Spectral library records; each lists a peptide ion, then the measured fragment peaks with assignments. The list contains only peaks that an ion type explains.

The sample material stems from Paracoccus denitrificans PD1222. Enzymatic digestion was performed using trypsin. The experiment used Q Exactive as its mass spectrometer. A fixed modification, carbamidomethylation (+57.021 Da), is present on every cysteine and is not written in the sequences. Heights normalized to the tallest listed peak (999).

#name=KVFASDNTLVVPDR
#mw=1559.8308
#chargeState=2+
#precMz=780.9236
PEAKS
[120.081,158] [imm F];[175.119,678] [y1];[211.143,134] [b2-NH3];[228.172,167] [b2];[387.199,710] [y3];[486.267,714] [y4];[913.508,210] [y8];[1115.563,274] [y10];
[1186.605,191] [y11];[1333.678,999] [y12]
$$$$
Confidence: very strong, 99%

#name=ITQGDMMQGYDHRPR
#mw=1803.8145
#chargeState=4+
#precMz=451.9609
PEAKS
[136.076,105] [imm Y];[175.119,218] [y1];[186.087,70] [internal QG];[187.145,94] [a2];[215.139,128] [b2];[230.114,96] [internal TQ];[272.172,213] [y2];[274.656,66] [y4-NH3++];
[283.170,999] [y4++];[301.114,133] [internal QGD];[402.161,84] [internal TQGD];[441.721,101] [y7-H2O++];[497.237,151] [b5-H2O];[505.750,164] [y8-H2O++];[506.244,284] [y8-NH3++];[514.755,250] [y8++];
[515.253,255] [y8++ isotope];[565.333,181] [y4];[580.276,112] [y9++];[646.285,77] [b6]
$$$$
Confidence: very strong, 99%